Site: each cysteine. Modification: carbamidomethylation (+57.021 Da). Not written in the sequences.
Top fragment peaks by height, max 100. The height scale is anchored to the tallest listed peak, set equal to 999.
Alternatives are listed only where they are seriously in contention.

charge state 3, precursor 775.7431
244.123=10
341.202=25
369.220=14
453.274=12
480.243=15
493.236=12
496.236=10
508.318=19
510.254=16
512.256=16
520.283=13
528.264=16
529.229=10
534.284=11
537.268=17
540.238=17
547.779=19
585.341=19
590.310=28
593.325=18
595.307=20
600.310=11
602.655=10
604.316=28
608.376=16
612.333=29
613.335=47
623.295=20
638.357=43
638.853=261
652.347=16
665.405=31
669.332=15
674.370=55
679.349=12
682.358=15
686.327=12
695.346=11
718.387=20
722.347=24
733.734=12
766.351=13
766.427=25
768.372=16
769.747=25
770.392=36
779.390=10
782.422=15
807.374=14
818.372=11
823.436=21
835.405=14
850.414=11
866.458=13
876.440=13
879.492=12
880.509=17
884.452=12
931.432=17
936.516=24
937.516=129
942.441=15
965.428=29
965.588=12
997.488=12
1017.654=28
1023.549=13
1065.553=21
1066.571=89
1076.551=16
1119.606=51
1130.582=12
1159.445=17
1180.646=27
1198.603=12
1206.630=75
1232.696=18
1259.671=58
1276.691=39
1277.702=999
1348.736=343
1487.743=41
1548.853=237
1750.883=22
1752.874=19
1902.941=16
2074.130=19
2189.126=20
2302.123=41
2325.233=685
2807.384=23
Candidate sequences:
- HNGSVQNIDKIPQDLKDLYK [high, 90%]
PTMs: none
Theoretical neutral mass: 2324.2125 Da
Mass error: -2.1 ppm
Bond coverage: 6 of 19
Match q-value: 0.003
Order taken from the database: H1-N2, G3-Q6, N7-I8, D9-K10, Q13-K20
Peaks accounted for:
| m/z | ion |
|---|---|
| 2325.233 | prec |
| 1206.630 | b11 |
| 1119.606 | y9 |
| 769.747 | prec-H2O+++ |
| 623.295 | b6 |
| 595.307 | b11-NH3++ |
| 2074.130 | y18 |
| 1232.696 | y10 |
| 652.347 | b12++ |
| 520.283 | y4-H2O |
| 850.414 | b8 |

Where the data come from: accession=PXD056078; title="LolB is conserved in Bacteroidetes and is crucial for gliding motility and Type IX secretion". Sample from Flavobacterium johnsoniae. The peptides result from digestion with trypsin. Spectrometer: timsTOF Pro.